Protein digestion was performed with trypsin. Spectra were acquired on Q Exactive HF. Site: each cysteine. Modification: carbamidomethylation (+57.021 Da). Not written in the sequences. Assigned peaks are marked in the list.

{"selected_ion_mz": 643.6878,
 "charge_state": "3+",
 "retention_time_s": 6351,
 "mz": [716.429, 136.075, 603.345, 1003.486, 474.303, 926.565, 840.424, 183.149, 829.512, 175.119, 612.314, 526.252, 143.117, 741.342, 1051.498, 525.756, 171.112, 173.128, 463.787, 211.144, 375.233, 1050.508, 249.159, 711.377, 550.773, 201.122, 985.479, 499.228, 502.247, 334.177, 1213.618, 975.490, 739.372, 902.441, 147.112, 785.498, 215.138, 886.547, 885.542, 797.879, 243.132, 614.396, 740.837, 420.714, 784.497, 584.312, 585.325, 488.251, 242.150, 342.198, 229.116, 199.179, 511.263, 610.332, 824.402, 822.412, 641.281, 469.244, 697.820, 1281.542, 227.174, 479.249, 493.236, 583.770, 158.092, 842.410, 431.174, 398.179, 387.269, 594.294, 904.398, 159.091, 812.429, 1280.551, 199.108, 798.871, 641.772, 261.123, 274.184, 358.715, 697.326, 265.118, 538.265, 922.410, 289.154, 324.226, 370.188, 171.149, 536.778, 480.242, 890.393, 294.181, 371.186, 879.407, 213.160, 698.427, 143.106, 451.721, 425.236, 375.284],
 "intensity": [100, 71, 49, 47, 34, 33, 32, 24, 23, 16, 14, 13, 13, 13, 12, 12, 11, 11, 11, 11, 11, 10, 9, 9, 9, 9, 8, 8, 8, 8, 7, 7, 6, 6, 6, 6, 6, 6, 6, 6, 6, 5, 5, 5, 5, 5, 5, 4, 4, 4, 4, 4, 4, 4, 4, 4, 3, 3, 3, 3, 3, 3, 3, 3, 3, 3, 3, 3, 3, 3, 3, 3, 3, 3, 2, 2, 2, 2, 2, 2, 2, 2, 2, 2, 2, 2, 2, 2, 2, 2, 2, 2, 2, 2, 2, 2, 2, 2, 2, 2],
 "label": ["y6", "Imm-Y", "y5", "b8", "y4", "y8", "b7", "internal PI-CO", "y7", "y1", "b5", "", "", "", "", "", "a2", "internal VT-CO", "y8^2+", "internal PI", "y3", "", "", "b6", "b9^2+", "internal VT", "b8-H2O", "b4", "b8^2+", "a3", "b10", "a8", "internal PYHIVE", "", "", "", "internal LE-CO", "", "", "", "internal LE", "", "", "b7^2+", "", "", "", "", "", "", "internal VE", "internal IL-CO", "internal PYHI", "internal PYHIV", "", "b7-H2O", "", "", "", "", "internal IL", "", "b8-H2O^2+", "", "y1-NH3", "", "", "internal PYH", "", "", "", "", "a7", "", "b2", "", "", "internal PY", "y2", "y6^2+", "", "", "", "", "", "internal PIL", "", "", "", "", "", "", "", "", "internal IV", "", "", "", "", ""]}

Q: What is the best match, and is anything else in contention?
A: TPYHIVEYPILEVTVR (confident)
Apparently also in the isolation window: GLYLSIDDPEGMRDAFK/3 at m/z 642.98, with y1 147.112, y2 294.181, y4 480.242, y7 824.402, y9 1050.508, y11 1280.551